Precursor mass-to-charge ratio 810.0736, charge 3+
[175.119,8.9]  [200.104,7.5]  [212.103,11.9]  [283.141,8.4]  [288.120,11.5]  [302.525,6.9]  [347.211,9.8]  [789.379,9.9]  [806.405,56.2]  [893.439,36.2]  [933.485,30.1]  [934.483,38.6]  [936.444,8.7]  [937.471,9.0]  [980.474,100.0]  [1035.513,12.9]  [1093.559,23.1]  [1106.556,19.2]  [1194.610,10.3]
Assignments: y1 at 175.12, y6 at 806.41, y7 at 893.44, y8 at 980.47, y9 at 1093.56, y10 at 1194.61, b3 at 347.21, b7 at 789.38, b8 at 936.44, b9 at 1035.51, b10 at 1106.56, int(AQ) at 200.10
First choice: KFAPSEEFVAQTISSPELYER, probability 0.99
Mass error: +1.3 ppm; Cleavages seen: 11 of 20; Stretches of unproven order: K1-A3, P4-E7, P16-E20

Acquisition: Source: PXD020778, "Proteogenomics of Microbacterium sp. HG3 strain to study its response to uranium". In terms of species, the sample is from Microbacterium sp. Sample details: strain: HG3. Cleavage enzyme: trypsin. Instrument | Q Exactive HF.